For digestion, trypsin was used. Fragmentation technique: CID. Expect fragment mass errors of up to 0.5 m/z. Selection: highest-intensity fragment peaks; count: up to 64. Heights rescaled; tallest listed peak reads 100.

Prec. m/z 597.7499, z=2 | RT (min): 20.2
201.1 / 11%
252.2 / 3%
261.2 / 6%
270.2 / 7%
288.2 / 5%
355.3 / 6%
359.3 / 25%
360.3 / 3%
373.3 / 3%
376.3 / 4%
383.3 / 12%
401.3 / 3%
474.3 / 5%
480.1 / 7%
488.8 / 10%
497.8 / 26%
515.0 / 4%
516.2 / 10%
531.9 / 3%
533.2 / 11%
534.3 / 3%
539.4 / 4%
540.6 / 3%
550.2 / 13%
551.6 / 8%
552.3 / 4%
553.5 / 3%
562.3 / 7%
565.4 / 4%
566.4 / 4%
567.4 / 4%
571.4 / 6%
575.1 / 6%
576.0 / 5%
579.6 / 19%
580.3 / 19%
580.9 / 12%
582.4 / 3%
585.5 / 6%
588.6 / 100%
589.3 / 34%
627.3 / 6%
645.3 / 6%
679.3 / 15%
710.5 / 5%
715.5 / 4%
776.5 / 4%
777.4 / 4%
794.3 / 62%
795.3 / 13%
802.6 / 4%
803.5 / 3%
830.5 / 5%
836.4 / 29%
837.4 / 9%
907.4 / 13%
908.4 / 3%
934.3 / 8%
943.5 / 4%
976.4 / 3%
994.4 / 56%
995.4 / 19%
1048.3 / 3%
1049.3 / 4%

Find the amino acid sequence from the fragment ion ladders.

The precursor sits at m/z 597.7499 with charge 2+, so the neutral mass is 1193.485 Da.

Beginning at water plus a proton (19.018), read the y ions from the C-terminus:
y2 261.2: +242.2 = possibly E + L/I, or K/Q + N
y3 376.3: +115.1 = D
y 550.2: +173.9 = a gap consistent with S + S
y 679.3: +129.1 = E
y 794.3: +115.0 = D
y 907.4: +113.1 = L/I
y 994.4: +87.0 = S
Beyond the last y ion, up to the whole peptide (MH+): 200.1 = possibly A + E, or L/I + S, or T + V

b series | from N-terminus | start H+ (1.007):
b2 201.1: +200.1 = possibly A + E, or L/I + S, or T + V
b3 288.2: +87.1 = S
b4 401.3: +113.1 = L/I
b5 516.2: +114.9 = D
b6 645.3: +129.1 = E
b8 934.3: +289.0 = possibly C(+57.02) + E
b9 1048.3: +114.0 = N
Step from the final b ion to the whole peptide (MH+ - H2O): 128.2 = K/Q

Partial sequence: {200.1}SLDE{173.9}DN(K/Q). Leu and Ile weigh the same, so both are written L.

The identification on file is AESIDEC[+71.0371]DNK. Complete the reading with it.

200.1: AE, 200.080 by calculation
173.9: C[+71.0371], 174.046 by calculation
The whole peptide comes to 1193.487 Da, against 1193.485 measured.

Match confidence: 90%
Assignments: b2 (201.1), y2 (261.2), b3-H2O (270.2), b3 (288.2), y3 (376.3), b4-H2O (383.3), b4 (401.3), y8-H2O++ (488.8), y8++ (497.8), b5 (516.2), y4-NH3 (533.2), y4-NH3 iso1 (534.3), y4 (550.2), y9++ (562.3), parent-H2O++ (588.6), b6-H2O (627.3), b6 (645.3), y5 (679.3), y6-NH3 (777.4), y6 (794.3), y6 iso1 (795.3), y7 (907.4), y7 iso1 (908.4), b8 (934.3), y8-H2O (976.4), y8 (994.4), y8 iso1 (995.4), b9 (1048.3)